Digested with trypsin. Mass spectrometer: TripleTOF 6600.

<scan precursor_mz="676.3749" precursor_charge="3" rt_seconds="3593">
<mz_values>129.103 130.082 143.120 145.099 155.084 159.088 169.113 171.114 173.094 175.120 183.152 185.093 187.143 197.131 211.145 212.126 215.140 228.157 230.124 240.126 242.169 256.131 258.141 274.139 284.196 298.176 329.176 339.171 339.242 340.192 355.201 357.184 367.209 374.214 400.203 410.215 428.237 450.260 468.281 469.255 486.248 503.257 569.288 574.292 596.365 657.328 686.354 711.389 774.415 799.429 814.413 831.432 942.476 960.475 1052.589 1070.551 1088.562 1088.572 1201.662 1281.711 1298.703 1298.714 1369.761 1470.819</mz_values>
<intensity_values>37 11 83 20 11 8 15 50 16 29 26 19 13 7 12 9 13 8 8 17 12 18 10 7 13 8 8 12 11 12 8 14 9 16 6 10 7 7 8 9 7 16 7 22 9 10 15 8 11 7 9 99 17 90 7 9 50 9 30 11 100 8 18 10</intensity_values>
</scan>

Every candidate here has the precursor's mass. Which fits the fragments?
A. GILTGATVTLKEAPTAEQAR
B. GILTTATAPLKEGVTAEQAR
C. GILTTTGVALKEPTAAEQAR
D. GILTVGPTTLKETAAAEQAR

It's B: GILTTATAPLKEGVTAEQAR. b and y ion matches: 6 for A, 14 for B, 6 for C and 6 for D.

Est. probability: 0.99
Marked peaks: 143.120 [a2] | 145.099 [int TA-CO] | 171.114 [b2] | 173.094 [int TA] | 175.120 [y1] | 187.143 [int LT-CO] | 211.145 [int PL] | 215.140 [int LT] | 256.131 [int TTA-H2O] | 274.139 [int TTA] | 284.196 [b3] | 339.242 [int PLK] | 357.184 [y3-NH3] | 374.214 [y3] | 468.281 [b5-H2O] | 503.257 [y4] | 574.292 [y5] | 657.328 [y6-H2O] | 774.415 [y7] | 814.413 [y8-NH3] | 831.432 [y8] | 942.476 [y9-H2O] | 960.475 [y9] | 1070.551 [y10-H2O] | 1088.572 [y10] | 1201.662 [y11] | 1298.703 [y12] | 1369.761 [y13] | 1470.819 [y14]